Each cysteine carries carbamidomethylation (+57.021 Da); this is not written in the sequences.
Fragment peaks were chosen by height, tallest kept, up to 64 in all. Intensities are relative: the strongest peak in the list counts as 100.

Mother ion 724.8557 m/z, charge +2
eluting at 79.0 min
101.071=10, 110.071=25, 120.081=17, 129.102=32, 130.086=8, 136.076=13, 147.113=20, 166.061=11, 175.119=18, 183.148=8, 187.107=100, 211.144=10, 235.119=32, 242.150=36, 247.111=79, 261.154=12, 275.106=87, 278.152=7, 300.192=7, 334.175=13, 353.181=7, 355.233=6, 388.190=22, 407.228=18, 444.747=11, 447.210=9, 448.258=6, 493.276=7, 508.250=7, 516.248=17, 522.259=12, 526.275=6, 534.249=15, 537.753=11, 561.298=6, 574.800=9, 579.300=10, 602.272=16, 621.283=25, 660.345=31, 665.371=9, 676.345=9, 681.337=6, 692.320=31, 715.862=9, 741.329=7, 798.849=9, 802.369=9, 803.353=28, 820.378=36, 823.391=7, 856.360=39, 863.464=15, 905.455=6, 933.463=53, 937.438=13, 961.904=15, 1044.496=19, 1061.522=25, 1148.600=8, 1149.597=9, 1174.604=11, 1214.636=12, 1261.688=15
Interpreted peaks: none
Putative IDs: no reliable match

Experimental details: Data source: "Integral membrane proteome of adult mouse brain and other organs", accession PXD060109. Sample from Mus musculus. The sample: genotype: wild type; material: kidney; extract: integral membrane fraction (carbonate-extracted); time: adult. The protease here was trypsin.